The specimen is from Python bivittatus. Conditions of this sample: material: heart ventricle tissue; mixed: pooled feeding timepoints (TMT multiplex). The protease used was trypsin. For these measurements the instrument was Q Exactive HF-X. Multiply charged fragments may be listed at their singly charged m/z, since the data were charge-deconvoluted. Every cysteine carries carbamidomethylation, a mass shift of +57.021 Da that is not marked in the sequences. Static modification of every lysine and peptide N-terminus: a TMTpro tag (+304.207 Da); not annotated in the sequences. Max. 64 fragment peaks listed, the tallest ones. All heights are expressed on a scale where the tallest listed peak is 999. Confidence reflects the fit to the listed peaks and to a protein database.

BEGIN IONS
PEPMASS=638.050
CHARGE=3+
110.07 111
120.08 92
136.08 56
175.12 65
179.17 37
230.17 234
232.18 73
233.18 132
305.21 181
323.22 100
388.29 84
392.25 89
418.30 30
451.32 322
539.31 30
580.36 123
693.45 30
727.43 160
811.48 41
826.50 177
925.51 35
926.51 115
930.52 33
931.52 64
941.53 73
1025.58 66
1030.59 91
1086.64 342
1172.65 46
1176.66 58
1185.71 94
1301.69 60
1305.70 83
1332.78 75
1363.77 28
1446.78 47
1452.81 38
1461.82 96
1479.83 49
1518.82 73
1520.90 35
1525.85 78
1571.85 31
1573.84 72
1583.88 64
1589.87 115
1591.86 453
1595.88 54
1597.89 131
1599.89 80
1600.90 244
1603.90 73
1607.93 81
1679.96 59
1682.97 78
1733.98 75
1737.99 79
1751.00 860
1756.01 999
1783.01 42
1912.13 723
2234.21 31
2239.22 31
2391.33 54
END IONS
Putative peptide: SFKDVFEK (confidence 99%)
Mods: only the fixed ones
Formula: C71[13C]21H145N13[15N]6O23
Calculated mass: 1911.1287 Da
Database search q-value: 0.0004
Organism: Python bivittatus
Measured neutral mass: 1911.128 Da
Residues the ladder does not order: none
Identified fragments:
120.08 → Imm-F
305.21 → intact tag
392.25 → b1
451.32 → y1
539.31 → b2
580.36 → y2
727.43 → y3
826.50 → y4
941.53 → y5
1086.64 → b4
1185.71 → b5
1332.78 → b6
1461.82 → b7
1520.90 → y7
1912.13 → precursor